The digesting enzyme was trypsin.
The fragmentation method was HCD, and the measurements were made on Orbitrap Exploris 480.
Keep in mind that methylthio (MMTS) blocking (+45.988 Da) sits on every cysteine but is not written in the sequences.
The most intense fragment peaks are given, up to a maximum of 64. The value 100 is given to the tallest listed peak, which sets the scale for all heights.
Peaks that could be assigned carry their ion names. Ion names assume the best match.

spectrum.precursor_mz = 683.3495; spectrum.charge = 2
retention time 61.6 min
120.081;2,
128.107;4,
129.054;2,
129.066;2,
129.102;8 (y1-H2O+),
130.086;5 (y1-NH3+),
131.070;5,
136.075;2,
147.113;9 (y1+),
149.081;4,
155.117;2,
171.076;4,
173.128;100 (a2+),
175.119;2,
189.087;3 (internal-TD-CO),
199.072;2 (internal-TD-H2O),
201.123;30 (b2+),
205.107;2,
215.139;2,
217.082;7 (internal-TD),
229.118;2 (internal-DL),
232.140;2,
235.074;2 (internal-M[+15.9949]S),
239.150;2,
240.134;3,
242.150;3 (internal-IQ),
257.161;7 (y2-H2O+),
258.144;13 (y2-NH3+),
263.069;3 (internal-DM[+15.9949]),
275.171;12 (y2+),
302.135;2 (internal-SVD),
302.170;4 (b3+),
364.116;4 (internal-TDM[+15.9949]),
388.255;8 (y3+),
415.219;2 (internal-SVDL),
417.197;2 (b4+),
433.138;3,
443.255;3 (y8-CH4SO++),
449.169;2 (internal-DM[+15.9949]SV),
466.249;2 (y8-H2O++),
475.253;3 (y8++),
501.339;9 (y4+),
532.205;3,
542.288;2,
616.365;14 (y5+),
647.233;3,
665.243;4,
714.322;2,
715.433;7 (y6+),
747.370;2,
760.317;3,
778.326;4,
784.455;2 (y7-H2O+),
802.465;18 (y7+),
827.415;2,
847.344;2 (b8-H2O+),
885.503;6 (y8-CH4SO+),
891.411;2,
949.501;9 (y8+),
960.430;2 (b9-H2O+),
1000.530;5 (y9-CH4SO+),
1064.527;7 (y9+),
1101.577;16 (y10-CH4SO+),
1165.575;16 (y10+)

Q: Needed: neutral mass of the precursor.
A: 1364.684 Da [(m/z − 1.00728) × 2].

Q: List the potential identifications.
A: TVTDM[+15.9949]SVDLIQK (near certain, 99%)

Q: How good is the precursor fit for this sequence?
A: That is an error of -0.9 ppm, since the calculated m/z is 683.3501.

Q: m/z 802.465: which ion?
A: It is y7+ at m/z 802.465: the last 7 residues (SVDLIQK), charge 1+.

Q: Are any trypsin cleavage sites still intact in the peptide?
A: No site was missed.

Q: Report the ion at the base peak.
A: That peak, m/z 173.128, is a2+: the first 2 residues (TV), charge 1+, minus CO.